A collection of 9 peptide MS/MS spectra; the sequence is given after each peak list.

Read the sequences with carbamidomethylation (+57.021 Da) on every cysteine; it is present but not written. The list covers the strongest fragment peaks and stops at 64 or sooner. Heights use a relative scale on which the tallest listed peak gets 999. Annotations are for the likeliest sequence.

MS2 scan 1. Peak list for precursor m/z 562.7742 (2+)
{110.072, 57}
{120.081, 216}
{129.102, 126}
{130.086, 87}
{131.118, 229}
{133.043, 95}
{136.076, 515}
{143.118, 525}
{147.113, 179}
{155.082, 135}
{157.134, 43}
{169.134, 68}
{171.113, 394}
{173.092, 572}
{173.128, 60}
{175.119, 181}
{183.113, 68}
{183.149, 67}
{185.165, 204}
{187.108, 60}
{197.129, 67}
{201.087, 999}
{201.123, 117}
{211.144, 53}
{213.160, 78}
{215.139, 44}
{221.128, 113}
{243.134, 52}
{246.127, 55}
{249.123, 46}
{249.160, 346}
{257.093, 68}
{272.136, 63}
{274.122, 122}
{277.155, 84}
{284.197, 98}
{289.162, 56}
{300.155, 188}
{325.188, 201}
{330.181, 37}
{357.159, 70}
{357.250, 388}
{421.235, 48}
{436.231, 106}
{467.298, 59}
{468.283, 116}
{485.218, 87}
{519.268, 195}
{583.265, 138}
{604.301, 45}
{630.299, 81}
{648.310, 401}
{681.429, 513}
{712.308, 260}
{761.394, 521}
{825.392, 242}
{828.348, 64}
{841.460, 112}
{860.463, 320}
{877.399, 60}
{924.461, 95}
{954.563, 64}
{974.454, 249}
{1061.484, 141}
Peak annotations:
ion	m/z
y1	175.12
y2	289.16
y3	436.23
y4	583.27
y5	712.31
y6	825.39
y7	924.46
b2	201.09
b3	300.16
y2-NH3	272.14
y4-CH4SO	519.27
y5-CH4SO	648.31
y6-CH4SO	761.39
y7-CH4SO	860.46
a2	173.09
Imm-F	120.08
Leading candidate: AEVLEM[Oxidation]FNR - high
Chemical formula: C48H77N13O16S
Share of listed intensity explained: 41%
Backbone bonds with an ion: 7 of 8

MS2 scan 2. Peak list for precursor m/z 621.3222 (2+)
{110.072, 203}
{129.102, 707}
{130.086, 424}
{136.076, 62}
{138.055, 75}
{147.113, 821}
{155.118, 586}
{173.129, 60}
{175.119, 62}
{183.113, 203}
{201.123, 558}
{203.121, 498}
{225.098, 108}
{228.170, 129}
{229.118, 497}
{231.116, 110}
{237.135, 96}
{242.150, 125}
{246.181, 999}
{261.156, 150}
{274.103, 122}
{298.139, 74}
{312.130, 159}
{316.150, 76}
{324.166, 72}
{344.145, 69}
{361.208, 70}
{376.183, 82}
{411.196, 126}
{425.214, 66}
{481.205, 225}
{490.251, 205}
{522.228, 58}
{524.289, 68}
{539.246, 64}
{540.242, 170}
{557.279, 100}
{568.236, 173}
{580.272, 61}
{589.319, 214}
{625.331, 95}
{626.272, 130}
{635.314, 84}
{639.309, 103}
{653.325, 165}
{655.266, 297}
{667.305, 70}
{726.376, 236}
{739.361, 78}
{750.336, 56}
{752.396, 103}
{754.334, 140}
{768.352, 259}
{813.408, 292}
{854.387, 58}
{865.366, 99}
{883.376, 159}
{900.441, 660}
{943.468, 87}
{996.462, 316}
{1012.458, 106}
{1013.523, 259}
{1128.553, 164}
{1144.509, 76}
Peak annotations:
ion	m/z
y1	147.11
y2	246.18
y3	361.21
y4	490.25
y5	589.32
y6	726.38
y7	813.41
y8	900.44
y9	1013.52
y10	1128.55
b2	229.12
b6	653.33
b7	752.40
b9	996.46
y1-H2O	129.10
y1-NH3	130.09
y2-H2O	228.17
b6-H2O	635.31
a2	201.12
a6	625.33
SH internal	225.10
HV internal	237.14
DIS-H2O internal	298.14
SSH internal	312.13
DIS internal	316.15
SHV internal	324.17
VED internal	344.15
SSHV internal	411.20
ISSH internal	425.21
HVED internal	481.21
Imm-H	110.07
Leading candidate: LDISSHVEDVK - high
Chemical formula: C53H88N14O20
Share of listed intensity explained: 65%
Backbone bonds with an ion: 10 of 10

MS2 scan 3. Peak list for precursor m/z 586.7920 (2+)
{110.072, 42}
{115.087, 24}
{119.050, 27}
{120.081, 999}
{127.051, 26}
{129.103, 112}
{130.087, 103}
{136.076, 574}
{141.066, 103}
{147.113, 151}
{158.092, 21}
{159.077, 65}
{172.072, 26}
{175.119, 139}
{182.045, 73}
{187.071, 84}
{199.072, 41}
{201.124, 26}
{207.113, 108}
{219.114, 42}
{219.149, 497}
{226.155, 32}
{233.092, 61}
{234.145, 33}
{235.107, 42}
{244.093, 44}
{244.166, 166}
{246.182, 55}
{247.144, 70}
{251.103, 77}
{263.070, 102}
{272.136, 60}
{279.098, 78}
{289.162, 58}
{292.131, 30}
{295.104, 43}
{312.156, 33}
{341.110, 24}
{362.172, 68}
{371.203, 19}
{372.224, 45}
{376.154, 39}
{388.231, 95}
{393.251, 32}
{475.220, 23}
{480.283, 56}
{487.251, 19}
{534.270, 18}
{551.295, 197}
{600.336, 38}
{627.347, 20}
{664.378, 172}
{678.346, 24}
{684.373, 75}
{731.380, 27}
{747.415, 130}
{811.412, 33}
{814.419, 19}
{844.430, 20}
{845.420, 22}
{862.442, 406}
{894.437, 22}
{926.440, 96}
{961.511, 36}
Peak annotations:
ion	m/z
y1	175.12
y2	289.16
y3	388.23
y4	551.30
y5	664.38
y6	811.41
y7	926.44
b2	247.14
b3	362.17
y1-NH3	158.09
y2-NH3	272.14
y3-NH3	371.20
y4-NH3	534.27
y6-CH4SO	747.42
y7-CH4SO	862.44
y8-CH4SO	961.51
a2	219.15
DM[Oxidation] internal	263.07
DM[Oxidation]L internal	376.15
VDM[Oxidation]L internal	475.22
Imm-F	120.08
Imm-Y	136.08
Leading candidate: FVDM[Oxidation]LYVNR - high
Chemical formula: C53H81N13O15S
Share of listed intensity explained: 64%
Backbone bonds with an ion: 7 of 8

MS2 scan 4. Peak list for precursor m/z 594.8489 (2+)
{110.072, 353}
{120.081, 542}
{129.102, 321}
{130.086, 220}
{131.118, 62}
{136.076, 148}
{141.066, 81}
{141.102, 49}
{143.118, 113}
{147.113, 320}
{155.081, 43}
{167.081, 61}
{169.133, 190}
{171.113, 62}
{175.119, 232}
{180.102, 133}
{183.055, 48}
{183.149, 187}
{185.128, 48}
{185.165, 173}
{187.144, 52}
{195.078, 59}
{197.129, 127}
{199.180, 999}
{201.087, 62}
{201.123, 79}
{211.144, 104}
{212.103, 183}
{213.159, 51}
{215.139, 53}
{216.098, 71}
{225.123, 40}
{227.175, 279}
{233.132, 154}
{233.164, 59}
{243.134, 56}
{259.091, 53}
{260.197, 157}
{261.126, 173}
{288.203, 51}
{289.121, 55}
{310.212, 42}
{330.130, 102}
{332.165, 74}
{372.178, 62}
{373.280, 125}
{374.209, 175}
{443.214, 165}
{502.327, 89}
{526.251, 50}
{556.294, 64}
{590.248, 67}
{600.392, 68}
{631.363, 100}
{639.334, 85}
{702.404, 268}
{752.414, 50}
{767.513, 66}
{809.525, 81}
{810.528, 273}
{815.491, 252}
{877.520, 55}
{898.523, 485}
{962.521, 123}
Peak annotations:
ion	m/z
y1	147.11
y2	260.20
y3	373.28
y4	502.33
y5	631.36
y6	702.40
y7	815.49
y8	962.52
b2	227.18
b3	374.21
y1-H2O	129.10
y1-NH3	130.09
y8-CH4SO	898.52
b3-CH4SO	310.21
b7-CH4SO	752.41
a2	199.18
AEE internal	330.13
M[Oxidation]LA internal	332.17
EEL internal	372.18
LAEE internal	443.21
Leading candidate: LIM[Oxidation]LAEELLK - high
Chemical formula: C54H97N11O16S
Share of listed intensity explained: 48%
Backbone bonds with an ion: 8 of 9

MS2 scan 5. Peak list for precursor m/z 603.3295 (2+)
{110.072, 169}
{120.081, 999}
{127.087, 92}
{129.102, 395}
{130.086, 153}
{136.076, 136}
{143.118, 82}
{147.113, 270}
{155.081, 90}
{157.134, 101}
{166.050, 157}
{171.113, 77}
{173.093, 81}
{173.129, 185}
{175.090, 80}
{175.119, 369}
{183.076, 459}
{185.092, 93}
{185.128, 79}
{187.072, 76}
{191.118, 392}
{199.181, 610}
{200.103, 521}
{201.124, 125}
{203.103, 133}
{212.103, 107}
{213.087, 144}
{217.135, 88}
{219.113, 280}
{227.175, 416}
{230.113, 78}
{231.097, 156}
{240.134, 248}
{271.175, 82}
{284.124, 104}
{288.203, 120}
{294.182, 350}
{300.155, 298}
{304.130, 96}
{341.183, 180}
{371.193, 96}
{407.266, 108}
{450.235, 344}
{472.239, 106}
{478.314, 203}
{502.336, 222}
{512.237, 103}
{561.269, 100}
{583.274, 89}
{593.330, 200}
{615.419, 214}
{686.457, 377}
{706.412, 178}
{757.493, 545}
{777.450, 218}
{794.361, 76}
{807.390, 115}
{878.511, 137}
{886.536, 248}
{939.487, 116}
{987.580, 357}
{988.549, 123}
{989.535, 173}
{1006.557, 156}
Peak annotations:
ion	m/z
y1	147.11
y2	294.18
y3	407.27
y5	593.33
y6	706.41
y7	777.45
y9	1006.56
b2	200.10
y1-H2O	129.10
y1-NH3	130.09
y9-H2O	988.55
y9-NH3	989.54
b2-NH3	183.08
ALD internal	300.16
ALDA internal	371.19
Imm-F	120.08
Leading candidate: AQQTALDALFK - high
Chemical formula: C54H88N14O17
Share of listed intensity explained: 35%
Backbone bonds with an ion: 7 of 10

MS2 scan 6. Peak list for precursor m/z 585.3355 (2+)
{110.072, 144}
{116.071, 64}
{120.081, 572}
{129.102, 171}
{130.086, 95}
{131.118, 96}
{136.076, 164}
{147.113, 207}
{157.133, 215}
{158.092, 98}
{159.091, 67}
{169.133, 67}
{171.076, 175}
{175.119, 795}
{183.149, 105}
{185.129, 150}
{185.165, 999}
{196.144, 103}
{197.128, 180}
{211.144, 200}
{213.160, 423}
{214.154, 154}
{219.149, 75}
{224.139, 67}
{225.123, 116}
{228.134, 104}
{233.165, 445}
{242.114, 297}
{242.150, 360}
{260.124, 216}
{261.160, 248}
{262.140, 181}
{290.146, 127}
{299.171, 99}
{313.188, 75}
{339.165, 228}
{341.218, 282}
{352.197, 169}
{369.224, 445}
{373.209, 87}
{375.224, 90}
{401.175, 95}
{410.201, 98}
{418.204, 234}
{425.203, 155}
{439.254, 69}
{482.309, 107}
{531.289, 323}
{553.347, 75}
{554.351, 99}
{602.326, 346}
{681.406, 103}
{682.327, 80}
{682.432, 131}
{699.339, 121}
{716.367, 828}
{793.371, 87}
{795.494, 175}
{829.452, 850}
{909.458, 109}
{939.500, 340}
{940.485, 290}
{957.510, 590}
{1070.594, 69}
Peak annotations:
ion	m/z
y1	175.12
y2	290.15
y3	418.20
y4	531.29
y5	602.33
y6	716.37
y7	829.45
y8	957.51
y9	1070.59
b2	213.16
b3	341.22
y1-NH3	158.09
y3-NH3	401.18
y6-NH3	699.34
y8-H2O	939.50
y8-NH3	940.49
a2	185.17
AL-CO internal	157.13
AL internal	185.13
LQ-CO internal	214.15
LN internal	228.13
LQ internal	242.15
LNA internal	299.17
ALQ internal	313.19
Leading candidate: VLQLNALQDR - high
Chemical formula: C50H88N16O16
Share of listed intensity explained: 56%
Backbone bonds with an ion: 9 of 9

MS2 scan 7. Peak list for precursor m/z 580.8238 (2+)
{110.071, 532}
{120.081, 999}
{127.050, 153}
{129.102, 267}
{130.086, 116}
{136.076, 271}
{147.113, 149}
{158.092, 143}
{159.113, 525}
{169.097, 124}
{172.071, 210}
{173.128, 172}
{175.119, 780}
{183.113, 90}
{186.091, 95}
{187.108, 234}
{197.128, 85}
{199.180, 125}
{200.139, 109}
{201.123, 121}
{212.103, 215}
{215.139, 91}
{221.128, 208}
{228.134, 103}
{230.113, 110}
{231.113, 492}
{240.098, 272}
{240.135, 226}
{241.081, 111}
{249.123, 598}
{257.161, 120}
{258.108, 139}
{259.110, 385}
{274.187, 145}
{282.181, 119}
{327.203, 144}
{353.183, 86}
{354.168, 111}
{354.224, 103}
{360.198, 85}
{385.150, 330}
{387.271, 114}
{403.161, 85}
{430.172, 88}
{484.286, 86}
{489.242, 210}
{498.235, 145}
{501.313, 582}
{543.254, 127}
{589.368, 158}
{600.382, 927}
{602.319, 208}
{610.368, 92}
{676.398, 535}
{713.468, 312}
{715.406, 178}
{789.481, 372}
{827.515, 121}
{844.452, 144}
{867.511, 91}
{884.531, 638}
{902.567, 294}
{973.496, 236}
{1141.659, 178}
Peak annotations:
ion	m/z
y1	175.12
y2	274.19
y3	387.27
y4	501.31
y5	600.38
y6	713.47
y7	827.52
y8	884.53
y1-NH3	158.09
y2-NH3	257.16
y4-NH3	484.29
y8-NH3	867.51
b2-H2O	259.11
b4-H2O	430.17
b5-H2O	543.25
a2	249.12
GN internal	172.07
NI-CO internal	200.14
NI internal	228.13
NIV internal	327.20
Imm-F	120.08
Leading candidate: EFGNIVNLVR - high
Chemical formula: C52H85N15O15
Share of listed intensity explained: 44%
Backbone bonds with an ion: 8 of 9

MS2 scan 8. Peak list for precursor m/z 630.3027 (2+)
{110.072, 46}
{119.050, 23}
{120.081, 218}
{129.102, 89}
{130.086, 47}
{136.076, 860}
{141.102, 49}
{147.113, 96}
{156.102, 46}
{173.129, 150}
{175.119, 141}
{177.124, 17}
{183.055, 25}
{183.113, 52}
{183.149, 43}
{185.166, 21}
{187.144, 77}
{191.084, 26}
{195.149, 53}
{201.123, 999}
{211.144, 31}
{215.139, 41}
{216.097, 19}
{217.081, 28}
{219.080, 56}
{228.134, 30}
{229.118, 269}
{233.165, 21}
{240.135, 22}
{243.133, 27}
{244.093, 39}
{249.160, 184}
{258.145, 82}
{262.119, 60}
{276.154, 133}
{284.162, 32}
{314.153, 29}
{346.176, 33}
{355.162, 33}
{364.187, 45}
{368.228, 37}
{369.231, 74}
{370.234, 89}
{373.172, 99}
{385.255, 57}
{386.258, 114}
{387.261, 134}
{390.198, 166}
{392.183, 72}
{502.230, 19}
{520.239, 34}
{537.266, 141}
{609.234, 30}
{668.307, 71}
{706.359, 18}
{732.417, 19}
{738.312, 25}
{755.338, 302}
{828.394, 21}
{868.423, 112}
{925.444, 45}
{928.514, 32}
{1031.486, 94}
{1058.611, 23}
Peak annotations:
ion	m/z
y1	147.11
y2	276.15
y3	390.20
y4	537.27
y5	668.31
y6	755.34
y7	868.42
y8	1031.49
b2	229.12
b3	392.18
y1-H2O	129.10
y1-NH3	130.09
y2-H2O	258.15
y3-NH3	373.17
y4-NH3	520.24
y6-NH3	738.31
a2	201.12
a3	364.19
SM-CO internal	191.08
NE-CO internal	216.10
SM internal	219.08
NE internal	244.09
FN internal	262.12
Imm-F	120.08
Imm-Y	136.08
Leading candidate: DIYLSMFNEK - high
Chemical formula: C57H86N12O18S
Share of listed intensity explained: 68%
Backbone bonds with an ion: 8 of 9

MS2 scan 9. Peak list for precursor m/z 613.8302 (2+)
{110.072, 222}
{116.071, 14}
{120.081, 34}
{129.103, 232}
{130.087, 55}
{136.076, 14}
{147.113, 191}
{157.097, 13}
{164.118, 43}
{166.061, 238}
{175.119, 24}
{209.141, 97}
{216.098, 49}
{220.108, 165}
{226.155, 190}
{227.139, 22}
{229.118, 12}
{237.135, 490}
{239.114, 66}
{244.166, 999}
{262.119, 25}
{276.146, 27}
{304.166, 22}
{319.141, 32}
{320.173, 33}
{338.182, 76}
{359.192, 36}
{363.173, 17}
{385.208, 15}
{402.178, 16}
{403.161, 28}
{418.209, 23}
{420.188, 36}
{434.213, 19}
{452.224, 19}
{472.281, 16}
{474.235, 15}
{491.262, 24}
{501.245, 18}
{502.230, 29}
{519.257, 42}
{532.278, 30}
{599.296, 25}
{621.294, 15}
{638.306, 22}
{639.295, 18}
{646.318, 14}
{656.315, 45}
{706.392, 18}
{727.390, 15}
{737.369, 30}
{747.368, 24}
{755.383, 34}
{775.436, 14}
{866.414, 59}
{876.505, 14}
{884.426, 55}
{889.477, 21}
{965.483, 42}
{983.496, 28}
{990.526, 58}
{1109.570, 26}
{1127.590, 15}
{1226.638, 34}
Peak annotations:
ion	m/z
y1	147.11
y2	244.17
y3	359.19
y4	472.28
y7	775.44
y8	889.48
y9	990.53
y10	1127.59
b2	237.14
b3	338.18
b4	452.22
b5	599.30
b6	656.32
b7	755.38
b9	983.50
y1-H2O	129.10
y1-NH3	130.09
y2-H2O	226.16
y2-NH3	227.14
y10-H2O	1109.57
b3-H2O	320.17
b4-H2O	434.21
b6-H2O	638.31
b6-NH3	639.30
b7-H2O	737.37
b9-H2O	965.48
a2	209.14
a7	727.39
GV internal	157.10
TN internal	216.10
ID internal	229.12
HT internal	239.11
NF internal	262.12
FGV internal	304.17
NFG internal	319.14
GVID internal	385.21
NFGV internal	418.21
TNFG internal	420.19
Imm-H	110.07
Imm-F	120.08
Leading candidate: VHTNFGVIDPK - high
Chemical formula: C56H87N15O16
Share of listed intensity explained: 78%
Backbone bonds with an ion: 10 of 10

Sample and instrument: The study's record names Spodoptera frugiperda and Trichoplusia ni. The digestion used trypsin. The software merged each recognised isotope cluster into one peak at charge 1.